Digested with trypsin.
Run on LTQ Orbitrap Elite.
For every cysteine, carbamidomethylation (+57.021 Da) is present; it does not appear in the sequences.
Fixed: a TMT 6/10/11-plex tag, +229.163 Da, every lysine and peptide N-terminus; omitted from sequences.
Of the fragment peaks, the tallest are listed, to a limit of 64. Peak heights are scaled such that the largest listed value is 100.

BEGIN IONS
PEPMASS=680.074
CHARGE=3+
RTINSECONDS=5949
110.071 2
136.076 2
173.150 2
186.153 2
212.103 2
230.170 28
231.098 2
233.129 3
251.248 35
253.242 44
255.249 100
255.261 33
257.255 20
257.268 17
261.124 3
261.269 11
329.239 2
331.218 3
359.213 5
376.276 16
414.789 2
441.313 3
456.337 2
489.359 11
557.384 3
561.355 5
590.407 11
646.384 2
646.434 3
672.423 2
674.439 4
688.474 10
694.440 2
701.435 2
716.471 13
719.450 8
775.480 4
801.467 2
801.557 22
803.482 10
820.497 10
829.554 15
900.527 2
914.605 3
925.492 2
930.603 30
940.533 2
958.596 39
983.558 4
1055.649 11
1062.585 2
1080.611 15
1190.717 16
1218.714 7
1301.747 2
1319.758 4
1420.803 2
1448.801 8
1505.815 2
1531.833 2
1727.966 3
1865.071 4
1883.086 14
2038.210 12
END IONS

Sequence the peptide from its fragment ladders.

The precursor's neutral mass is 2037.200 Da, given m/z 680.074 and charge 3+.

Series: y; read from: C-terminus; start: water plus a proton (19.018):
y1 376.276: +357.258 = K(+229.16)
y2 489.359: +113.083 = L/I
y3 590.407: +101.048 = T
y4 719.450: +129.043 = E
y5 820.497: +101.047 = T
y6 983.558: +163.061 = Y
y7 1080.611: +97.053 = P
From the final y ion to the full peptide (MH+): 957.60 = a gap of unknown composition

The b-ion series, read from the N-terminus, with a start of 1.007 (one proton):
b1 359.213: +358.206 = E with the terminal +229.16
b2 716.471: +357.258 = K(+229.16)
b3 829.554: +113.083 = L/I
b4 958.596: +129.042 = E
b5 1055.649: +97.053 = P
b6 1218.714: +163.065 = Y
b7 1319.758: +101.044 = T
b8 1448.801: +129.043 = E
MH+ less water exceeds the last b ion by 571.40, corresponding to a gap of unknown composition

This spectrum was matched to EKLEPYTETLK, which has a computed mass of 2037.197 Da. The mass differences alone cannot distinguish L from I.

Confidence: confident
Marked peaks: 958.596 b4 | 930.603 a4 | 230.170 whole tag | 801.557 a3 | 376.276 y1 | 1190.717 a6 | 1080.611 y7 | 829.554 b3 | 716.471 b2 | 2038.210 precursor | 590.407 y3 | 1055.649 b5 | 489.359 y2 | 688.474 a2 | 820.497 y5 | 719.450 y4 | 1448.801 b8 | 1218.714 b6 | 359.213 b1 | 983.558 y6 | 1319.758 b7 | 331.218 a1 | 1301.747 b7-H2O | 136.076 Y immonium | 1420.803 a8 | 1531.833 b9-H2O | 701.435 y4-H2O